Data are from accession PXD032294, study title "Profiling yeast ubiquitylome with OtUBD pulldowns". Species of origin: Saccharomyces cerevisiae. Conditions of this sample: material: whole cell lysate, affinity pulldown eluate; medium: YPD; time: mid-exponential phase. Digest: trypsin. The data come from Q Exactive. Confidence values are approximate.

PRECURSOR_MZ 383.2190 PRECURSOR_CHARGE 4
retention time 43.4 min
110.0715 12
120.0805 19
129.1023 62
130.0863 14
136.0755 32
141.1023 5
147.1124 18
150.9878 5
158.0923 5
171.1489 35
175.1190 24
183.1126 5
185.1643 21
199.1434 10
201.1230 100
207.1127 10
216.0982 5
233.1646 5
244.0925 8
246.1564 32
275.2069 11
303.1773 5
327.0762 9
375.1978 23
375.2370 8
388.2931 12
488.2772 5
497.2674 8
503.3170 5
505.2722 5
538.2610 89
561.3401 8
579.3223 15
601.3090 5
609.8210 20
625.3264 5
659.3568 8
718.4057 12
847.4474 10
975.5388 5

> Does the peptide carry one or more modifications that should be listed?
None.

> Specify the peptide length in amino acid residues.
A total of 13 residues.

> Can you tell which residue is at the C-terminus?
K, that is, lysine.

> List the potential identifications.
{"IVVNEKESQDLKK": "secure"}

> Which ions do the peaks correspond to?
147.1124 y1 | 275.2069 y2 | 388.2931 y3 | 503.3170 y4 | 718.4057 y6 | 847.4474 y7 | 975.5388 y8 | 488.2772 y8 2+ | 609.8210 y10 2+ | 659.3568 y11 2+ | 129.1023 y1-H2O | 130.0863 y1-NH3 | 601.3090 y10-NH3 2+ | 505.2722 b9-H2O 2+ | 185.1643 a2